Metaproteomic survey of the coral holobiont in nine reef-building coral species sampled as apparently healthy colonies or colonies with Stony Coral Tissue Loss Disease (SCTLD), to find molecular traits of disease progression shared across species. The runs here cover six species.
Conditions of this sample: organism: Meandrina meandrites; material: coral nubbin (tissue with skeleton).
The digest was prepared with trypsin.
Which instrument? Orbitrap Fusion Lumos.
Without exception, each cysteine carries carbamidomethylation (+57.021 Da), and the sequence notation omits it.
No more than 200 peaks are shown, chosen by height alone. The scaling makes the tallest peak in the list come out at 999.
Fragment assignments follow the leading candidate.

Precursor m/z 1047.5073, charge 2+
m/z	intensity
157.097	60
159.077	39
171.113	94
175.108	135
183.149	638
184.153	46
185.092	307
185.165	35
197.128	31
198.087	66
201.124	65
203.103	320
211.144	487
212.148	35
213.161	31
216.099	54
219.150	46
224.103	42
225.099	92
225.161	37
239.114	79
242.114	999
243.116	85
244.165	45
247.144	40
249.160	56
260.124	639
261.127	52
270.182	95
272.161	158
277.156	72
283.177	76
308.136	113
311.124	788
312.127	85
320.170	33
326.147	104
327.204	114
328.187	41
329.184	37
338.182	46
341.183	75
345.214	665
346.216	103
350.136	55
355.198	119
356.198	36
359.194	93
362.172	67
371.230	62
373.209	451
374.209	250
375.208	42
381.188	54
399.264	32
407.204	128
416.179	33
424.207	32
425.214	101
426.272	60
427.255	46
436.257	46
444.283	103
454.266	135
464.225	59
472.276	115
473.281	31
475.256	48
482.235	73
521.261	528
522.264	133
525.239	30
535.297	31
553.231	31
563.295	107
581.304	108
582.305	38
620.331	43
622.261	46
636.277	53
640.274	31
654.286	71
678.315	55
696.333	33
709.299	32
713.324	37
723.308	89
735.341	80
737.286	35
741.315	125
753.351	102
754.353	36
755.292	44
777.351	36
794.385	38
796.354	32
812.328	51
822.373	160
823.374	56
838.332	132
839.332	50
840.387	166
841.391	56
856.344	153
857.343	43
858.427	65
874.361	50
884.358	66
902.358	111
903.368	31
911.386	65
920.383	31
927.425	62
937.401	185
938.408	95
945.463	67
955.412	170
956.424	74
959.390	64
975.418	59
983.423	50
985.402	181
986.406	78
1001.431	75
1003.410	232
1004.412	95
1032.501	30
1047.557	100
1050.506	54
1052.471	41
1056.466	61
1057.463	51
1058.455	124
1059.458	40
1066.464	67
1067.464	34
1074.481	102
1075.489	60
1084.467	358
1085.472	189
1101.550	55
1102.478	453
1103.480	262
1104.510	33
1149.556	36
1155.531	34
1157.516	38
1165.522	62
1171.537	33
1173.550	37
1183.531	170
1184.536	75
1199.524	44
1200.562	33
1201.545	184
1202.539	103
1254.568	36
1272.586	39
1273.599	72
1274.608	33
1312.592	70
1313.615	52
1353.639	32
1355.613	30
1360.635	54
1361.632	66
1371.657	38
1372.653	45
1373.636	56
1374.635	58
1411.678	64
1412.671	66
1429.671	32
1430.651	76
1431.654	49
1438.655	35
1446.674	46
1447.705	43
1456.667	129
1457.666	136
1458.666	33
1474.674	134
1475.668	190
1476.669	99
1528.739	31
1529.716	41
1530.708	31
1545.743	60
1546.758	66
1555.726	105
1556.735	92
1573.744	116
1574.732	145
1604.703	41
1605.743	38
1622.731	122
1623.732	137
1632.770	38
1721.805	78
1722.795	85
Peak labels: y2 at 311.12 | y3 at 424.21 | y4 at 521.26 | y5 at 620.33 | y7 at 858.43 | y8 at 945.46 | y10 at 1101.55 | y12 at 1273.60 | y13 at 1360.64 | y14 at 1475.67 | y15 at 1622.73 | y16 at 1721.81 | b2 at 203.10 | b3 at 260.12 | b4 at 373.21 | b5 at 472.28 | b12 at 1149.56 | b14 at 1373.64 | b15 at 1474.67 | b16 at 1573.74 | y14-H2O at 1457.67 | y15-H2O at 1604.70 | b2-H2O at 185.09 | b3-H2O at 242.11 | b4-H2O at 355.20 | b5-H2O at 454.27 | b14-H2O at 1355.61 | b14-H2O++ at 678.32 | b15-H2O at 1456.67 | b16-H2O at 1555.73 | a2 at 175.11 | a4 at 345.21 | a5 at 444.28 | internal GIV at 270.18 | internal TGI at 272.16 | internal SHT-H2O at 308.14 | internal HTV-H2O at 320.17 | internal SHT at 326.15 | internal HTV at 338.18 | internal FDS at 350.14 | internal VFD at 362.17 | internal TGIV at 371.23 | internal PIY at 374.21 | internal GVSH at 381.19 | internal VSHT at 425.21 | internal IVFD at 475.26 | b3-H2O isotope at 243.12 | b3 isotope at 261.13 | y2 isotope at 312.13 | a4 isotope at 346.22 | b4-H2O isotope at 356.20 | b5 isotope at 473.28 | y4 isotope at 522.26 | y12 isotope at 1274.61 | y13 isotope at 1361.63 | b14 isotope at 1374.64 | y14-H2O isotope at 1458.67 | y14 isotope at 1476.67 | b16-H2O isotope at 1556.74 | y15 isotope at 1623.73 | y16 isotope at 1722.80
Matches:
1) TTGIVFDSGDGVSHTVPIYE (confidence 99%)
Modifications: none; Formula: C93H140N22O33; Mass error: +2.3 ppm; Bonds covered: 15 of 19; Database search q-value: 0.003; Neutral mass: 2093.000 Da; Peptide ends: one end was not made by the enzyme